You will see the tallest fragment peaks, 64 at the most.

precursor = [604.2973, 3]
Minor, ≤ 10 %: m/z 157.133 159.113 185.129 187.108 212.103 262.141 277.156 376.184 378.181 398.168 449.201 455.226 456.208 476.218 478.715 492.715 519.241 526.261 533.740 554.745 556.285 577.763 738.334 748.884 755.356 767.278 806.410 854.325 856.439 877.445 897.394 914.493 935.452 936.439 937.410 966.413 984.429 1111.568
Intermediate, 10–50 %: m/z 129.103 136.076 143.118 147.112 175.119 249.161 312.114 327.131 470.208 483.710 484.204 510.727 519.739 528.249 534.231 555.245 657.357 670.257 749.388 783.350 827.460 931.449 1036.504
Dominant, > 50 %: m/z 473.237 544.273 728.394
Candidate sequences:
1) C[Propionamide]HDKDINSVAIAPNDK 70%
Precursor neutral mass: 1809.870 Da
Fragment matches:
mz,ion
473.24,y4
728.39,y7
544.27,y5
657.36,y6
129.10,y1-H2O
312.11,b2
327.13,internal-PND
483.71,b8-H2O^2
484.20,b8-NH3^2
670.26,b5
827.46,y8
783.35,b6
555.25,b4
147.11,y1
157.13,internal-AI-CO
914.49,y9
456.21,y4-NH3
897.39,b7
492.72,b8^2
159.11,internal-SV-CO
376.18,y3
526.26,y5-H2O
262.14,y2
398.17,internal-APND
185.13,internal-AI
455.23,y4-H2O
984.43,b8
212.10,internal-PN
755.36,a6
449.20,b7^2
187.11,internal-SV
577.76,b10^2
966.41,b8-H2O
533.74,b9-NH3^2

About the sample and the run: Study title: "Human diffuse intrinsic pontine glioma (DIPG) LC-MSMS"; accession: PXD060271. Species sampled: Homo sapiens. Sample details: material: cells; extract: anti-Flag immunoprecipitation. The proteins were cleaved with trypsin. Data were collected with HCD fragmentation on Q Exactive HF.